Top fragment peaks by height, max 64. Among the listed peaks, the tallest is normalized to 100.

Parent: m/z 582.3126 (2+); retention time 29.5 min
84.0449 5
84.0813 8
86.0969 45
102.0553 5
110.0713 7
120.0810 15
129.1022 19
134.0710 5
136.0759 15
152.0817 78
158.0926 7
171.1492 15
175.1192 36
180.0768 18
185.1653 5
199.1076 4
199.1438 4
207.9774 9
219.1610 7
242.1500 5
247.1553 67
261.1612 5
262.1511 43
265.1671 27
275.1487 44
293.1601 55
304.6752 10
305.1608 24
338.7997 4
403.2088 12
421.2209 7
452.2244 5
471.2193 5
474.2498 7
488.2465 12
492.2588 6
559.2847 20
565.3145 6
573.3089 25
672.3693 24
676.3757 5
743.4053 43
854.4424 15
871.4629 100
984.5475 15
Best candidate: [Acetyl]-HLQALAPESR (90%)
PTMs: acetylation on the N-terminus | Formula: C50H82N16O16 | Mass error: +1.0 ppm | Matched intensity: 75% | Bonds covered: 8 of 9 | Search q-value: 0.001 | Protein match: Sperm-associated antigen 1 (SPAG1, Q07617) | Position in protein: 64-73 | Residues whose order the peaks leave open: P7-E8
What each peak is: 871.4629: y8, 152.0817: a1, 293.1601: b2, 86.0969: Imm-L/I, 275.1487: b2-H2O, 743.4053: y7, 262.1511: y2, 175.1192: y1, 265.1671: a2, 573.3089: precursor-H2O 2+, 672.3693: y6, 559.2847: y5, 180.0768: b1, 854.4424: y8-NH3, 984.5475: y9, 403.2088: b3-H2O, 488.2465: y4, 421.2209: b3, 110.0713: Imm-H, 474.2498: b4-H2O, 158.0926: y1-NH3, 492.2588: b4, 102.0553: Imm-E, 676.3757: b6, 242.1500: int(LQ), 84.0449: Imm-E-H2O, 471.2193: y4-NH3

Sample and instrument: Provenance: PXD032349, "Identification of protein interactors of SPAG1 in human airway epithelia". This sample is of Homo sapiens origin. The protease here was trypsin. Data were collected with HCD fragmentation on Q Exactive HF.